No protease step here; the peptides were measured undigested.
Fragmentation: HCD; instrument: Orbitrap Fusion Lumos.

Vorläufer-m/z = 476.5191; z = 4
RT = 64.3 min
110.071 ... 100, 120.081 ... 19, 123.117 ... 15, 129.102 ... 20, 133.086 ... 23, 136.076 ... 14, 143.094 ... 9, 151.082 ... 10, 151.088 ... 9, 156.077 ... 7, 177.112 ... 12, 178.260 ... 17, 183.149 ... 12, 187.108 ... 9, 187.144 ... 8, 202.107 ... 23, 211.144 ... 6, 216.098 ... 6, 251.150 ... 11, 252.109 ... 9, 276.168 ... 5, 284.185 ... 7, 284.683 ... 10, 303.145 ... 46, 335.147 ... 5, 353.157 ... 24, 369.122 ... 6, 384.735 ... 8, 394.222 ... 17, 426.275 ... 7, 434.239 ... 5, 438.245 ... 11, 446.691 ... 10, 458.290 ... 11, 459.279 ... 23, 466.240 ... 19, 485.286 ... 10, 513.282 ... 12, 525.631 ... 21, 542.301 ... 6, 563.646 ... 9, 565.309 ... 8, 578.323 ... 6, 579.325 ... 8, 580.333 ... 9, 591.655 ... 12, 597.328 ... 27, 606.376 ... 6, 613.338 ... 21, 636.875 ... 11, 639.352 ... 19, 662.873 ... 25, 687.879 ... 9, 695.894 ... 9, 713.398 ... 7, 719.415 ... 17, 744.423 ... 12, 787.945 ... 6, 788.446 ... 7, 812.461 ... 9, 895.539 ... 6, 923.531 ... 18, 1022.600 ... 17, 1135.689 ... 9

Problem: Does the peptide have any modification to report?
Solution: No modifications to list.

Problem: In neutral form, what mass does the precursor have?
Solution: Evaluating 4 × (m/z − 1.00728) gives 1902.047 Da.

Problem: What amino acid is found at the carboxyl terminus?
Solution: F = phenylalanine.

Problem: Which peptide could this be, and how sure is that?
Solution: ITNHLVAIDRSGLPLHF [99%]

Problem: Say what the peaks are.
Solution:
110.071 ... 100 [imm(H)], 120.081 ... 19 [imm(F)], 123.117 ... 15 [?], 129.102 ... 20 [?], 133.086 ... 23 [?], 136.076 ... 14 [?], 143.094 ... 9 [?], 151.082 ... 10 [?], 151.088 ... 9 [?], 156.077 ... 7 [?], 177.112 ... 12 [?], 178.260 ... 17 [?], 183.149 ... 12 [internal LP-CO], 187.108 ... 9 [?], 187.144 ... 8 [a2], 202.107 ... 23 [?], 211.144 ... 6 [internal LP], 216.098 ... 6 [internal TN], 251.150 ... 11 [internal HL], 252.109 ... 9 [internal NH], 276.168 ... 5 [?], 284.185 ... 7 [?], 284.683 ... 10 [?], 303.145 ... 46 [y2], 335.147 ... 5 [internal TNH-H2O], 353.157 ... 24 [internal TNH], 369.122 ... 6 [?], 384.735 ... 8 [?], 394.222 ... 17 [?], 426.275 ... 7 [?], 434.239 ... 5 [?], 438.245 ... 11 [a4], 446.691 ... 10 [?], 458.290 ... 11 [?], 459.279 ... 23 [?], 466.240 ... 19 [b4], 485.286 ... 10 [?], 513.282 ... 12 [y4], 525.631 ... 21 [y14(3+)], 542.301 ... 6 [?], 563.646 ... 9 [y15(3+)], 565.309 ... 8 [?], 578.323 ... 6 [?], 579.325 ... 8 [b5], 580.333 ... 9 [?], 591.655 ... 12 [?], 597.328 ... 27 [y16(3+)], 606.376 ... 6 [?], 613.338 ... 21 [y11(2+)], 636.875 ... 11 [?], 639.352 ... 19 [b12(2+)], 662.873 ... 25 [y12(2+)], 687.879 ... 9 [?], 695.894 ... 9 [b13(2+)], 713.398 ... 7 [?], 719.415 ... 17 [y13(2+)], 744.423 ... 12 [b14(2+)], 787.945 ... 6 [y14(2+)], 788.446 ... 7 [y14(2+) iso1], 812.461 ... 9 [?], 895.539 ... 6 [?], 923.531 ... 18 [?], 1022.600 ... 17 [?], 1135.689 ... 9 [?]

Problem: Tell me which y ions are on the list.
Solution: y2, y4, y11, y12, y13, y14, y15 and y16.

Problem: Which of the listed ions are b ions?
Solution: b4, b5, b12, b13 and b14.